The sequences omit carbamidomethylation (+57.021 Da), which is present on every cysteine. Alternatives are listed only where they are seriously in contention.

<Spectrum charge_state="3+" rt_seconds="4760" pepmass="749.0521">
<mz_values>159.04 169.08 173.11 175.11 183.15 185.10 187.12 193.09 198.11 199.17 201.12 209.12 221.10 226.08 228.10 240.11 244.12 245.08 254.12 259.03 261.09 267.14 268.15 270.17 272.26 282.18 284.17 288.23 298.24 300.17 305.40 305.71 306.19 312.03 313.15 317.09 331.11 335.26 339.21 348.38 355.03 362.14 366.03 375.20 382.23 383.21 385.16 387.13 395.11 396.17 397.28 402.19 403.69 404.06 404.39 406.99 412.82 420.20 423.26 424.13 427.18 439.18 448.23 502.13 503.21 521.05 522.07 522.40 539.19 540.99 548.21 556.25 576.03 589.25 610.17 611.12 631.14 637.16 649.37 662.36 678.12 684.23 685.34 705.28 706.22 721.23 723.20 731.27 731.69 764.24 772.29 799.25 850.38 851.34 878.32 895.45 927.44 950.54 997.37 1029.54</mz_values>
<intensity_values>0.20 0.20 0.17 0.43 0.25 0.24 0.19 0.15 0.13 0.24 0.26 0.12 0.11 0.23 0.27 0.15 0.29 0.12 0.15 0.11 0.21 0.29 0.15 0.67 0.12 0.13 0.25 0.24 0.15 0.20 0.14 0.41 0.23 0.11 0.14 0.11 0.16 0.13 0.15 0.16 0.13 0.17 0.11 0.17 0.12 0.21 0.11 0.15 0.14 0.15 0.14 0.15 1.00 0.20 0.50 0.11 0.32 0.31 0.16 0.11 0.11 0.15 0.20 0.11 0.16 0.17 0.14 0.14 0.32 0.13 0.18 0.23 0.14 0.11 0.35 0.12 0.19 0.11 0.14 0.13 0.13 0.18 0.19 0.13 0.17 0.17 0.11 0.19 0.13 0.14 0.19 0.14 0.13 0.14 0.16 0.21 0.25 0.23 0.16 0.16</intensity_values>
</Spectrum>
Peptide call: [Carbamyl]-RSHDALTAVTSLSVDKTSGEK, good
PTMs: carbamylation on the N-terminus; Bonds covered: 8 of 20; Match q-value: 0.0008; Protein: Large ribosomal subunit protein bL32 (rpmF, P0A7N5); Residues: 17-37; Precursor neutral mass: 2244.134 Da; Order not shown by the fragments: R1-D4, V9-L12, S13-D15, K16-T17, S18-K21
Fragment matches: y4 = 420.20, y6 +KT = 649.37, y9 +SVD = 950.54, b4 = 539.19, b4 2+ = 270.17, b5 +A = 610.17, b5 2+ = 305.71, b6 2+ +L = 362.14, b7 2+ +T = 412.82, b8 +A = 895.45, b8 2+ = 448.23, y4-H2O = 402.19, y5-H2O = 503.21, a3 = 396.17, b5 M+1 = 611.12

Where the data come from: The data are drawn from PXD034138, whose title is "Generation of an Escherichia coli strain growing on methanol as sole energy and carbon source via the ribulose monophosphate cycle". The specimen is from Escherichia coli. The sample: material: cells. Digestion protease: trypsin. MS used: Orbitrap Fusion Lumos. Fragment masses are of low resolution, good to about 0.5 m/z.